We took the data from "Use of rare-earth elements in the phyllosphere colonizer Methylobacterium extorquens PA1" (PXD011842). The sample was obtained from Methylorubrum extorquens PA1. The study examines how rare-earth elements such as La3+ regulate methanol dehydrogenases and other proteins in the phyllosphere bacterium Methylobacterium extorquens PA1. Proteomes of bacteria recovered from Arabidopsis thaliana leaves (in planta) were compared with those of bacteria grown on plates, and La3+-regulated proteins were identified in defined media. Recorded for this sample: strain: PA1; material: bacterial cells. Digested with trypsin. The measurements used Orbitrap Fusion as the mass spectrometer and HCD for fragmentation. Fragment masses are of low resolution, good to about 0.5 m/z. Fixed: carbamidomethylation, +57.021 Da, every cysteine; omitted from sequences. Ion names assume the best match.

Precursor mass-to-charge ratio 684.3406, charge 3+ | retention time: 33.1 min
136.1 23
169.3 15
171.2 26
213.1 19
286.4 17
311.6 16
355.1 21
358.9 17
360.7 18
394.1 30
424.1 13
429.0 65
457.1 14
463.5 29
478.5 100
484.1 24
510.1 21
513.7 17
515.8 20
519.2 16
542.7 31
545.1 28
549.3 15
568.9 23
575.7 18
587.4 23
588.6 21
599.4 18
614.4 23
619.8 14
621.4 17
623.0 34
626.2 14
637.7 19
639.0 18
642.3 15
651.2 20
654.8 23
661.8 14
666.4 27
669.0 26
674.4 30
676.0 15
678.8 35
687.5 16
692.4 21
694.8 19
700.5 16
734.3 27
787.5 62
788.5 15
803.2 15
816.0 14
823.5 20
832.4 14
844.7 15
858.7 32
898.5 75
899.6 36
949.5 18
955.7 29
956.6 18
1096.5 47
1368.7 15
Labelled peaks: [(542.7, "y5"), (599.4, "y6"), (700.5, "y7"), (787.5, "y8"), (858.7, "y9"), (955.7, "y10"), (478.5, "y10(2+)"), (286.4, "b5(2+)"), (898.5, "b8"), (1096.5, "b10"), (832.4, "b17(2+)"), (674.4, "y14-H2O(2+)"), (823.5, "b17-H2O(2+)"), (678.8, "precursor-H2O(3+)"), (788.5, "y8 isotope"), (899.6, "b8 isotope"), (956.6, "y10 isotope")]
Best candidate: RGEVEDPDPTPASTGPGQIK
Confidence: good
PTMs: none
Monoisotopic mass: 2049.9967 Da
Cleavages seen: 9 of 19
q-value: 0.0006
Observed mass: 2050.000 Da